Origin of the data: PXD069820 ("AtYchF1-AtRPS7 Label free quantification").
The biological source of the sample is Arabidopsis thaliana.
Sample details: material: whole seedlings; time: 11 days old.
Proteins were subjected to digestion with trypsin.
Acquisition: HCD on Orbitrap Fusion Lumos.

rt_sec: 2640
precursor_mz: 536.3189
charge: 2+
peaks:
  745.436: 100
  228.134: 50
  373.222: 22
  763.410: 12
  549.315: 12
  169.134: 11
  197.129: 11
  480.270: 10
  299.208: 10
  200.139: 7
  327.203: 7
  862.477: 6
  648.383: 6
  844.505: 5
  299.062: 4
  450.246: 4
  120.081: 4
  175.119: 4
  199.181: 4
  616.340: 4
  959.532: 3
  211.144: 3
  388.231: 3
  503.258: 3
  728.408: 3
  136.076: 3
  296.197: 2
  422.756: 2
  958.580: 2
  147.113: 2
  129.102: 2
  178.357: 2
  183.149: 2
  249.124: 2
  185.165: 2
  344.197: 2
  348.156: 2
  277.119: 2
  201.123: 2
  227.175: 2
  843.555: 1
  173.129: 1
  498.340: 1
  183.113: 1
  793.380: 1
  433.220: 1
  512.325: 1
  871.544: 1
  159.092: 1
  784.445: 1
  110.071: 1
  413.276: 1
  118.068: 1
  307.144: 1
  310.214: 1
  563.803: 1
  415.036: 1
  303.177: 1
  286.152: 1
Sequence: GGIVPVVFQR (prob. 99%)
Modified residues: none
Share of listed intensity explained: 73%
Cleavages seen: 7 of 9
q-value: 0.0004
Neutral mass: 1070.623 Da
Explained peaks:
immonium F 120.08
int VP-28 169.13
y1 175.12
int VP 197.13
a3 200.14
b3 228.13
y2-17 286.15
int VPV 296.20
a4 299.21
y2 303.18
b4 327.20
y6^2+ 373.22
y7^2+ 422.76
y3-17 433.22
y3 450.25
y4 549.32
y5 648.38
y6-17 728.41
y6 745.44
y7 844.51
Probably co-isolated: IPVFLDGGVR (2+), giving b2 211.14, b3 310.21, y4 388.23, y5 503.26, y6 616.34, y7 763.41, y8 862.48, y9 959.53